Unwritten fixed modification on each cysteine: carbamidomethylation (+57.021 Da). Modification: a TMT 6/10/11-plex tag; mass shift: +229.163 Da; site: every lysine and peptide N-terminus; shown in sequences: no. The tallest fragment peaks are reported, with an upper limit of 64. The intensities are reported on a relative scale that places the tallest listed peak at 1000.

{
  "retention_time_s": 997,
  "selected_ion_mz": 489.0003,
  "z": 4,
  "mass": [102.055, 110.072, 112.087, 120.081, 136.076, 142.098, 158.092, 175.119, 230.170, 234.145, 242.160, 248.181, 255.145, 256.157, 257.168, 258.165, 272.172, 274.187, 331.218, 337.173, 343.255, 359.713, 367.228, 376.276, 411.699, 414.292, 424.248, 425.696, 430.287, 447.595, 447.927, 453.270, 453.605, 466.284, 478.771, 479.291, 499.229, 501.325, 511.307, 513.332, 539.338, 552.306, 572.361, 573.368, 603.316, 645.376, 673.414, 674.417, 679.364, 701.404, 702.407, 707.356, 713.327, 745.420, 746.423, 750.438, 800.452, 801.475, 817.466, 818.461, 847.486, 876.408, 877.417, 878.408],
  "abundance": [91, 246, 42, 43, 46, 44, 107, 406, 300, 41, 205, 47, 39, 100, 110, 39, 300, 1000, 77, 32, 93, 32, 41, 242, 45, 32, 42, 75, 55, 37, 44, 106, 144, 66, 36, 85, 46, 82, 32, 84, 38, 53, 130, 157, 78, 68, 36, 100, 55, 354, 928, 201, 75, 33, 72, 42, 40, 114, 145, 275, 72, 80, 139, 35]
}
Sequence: HCADHFLNSEHK - probable
Mods: only the fixed ones
Elemental formula: C79[13C]8H131N23[15N]2O24S
Calculated mass: 1951.9729 Da
Bond coverage: 6 of 11
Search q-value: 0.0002
Measured neutral mass: 1951.972 Da
Stretches of unproven order: C2-D4, L7-E10
Interpreted peaks: imm E 102.06; imm H 110.07; imm F 120.08; tag ion 230.17; y2^2 257.17; b1 367.23; y1 376.28; b5^2 425.70; y6^2 478.77; b6^2 499.23; y2 513.33; y7^2 552.31; b4 713.33

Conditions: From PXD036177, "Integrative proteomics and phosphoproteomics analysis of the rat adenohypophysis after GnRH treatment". The material is from Rattus norvegicus. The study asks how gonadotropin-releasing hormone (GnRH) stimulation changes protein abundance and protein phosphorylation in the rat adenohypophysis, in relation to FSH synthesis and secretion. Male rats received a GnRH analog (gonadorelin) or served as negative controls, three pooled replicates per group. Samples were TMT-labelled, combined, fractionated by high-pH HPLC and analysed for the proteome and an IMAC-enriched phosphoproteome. Sample details: material: adenohypophysis; multiplexed conditions: negative control and GnRH (gonadorelin) treated. The proteins were cleaved with trypsin. Spectra were recorded on Q Exactive HF using HCD fragmentation.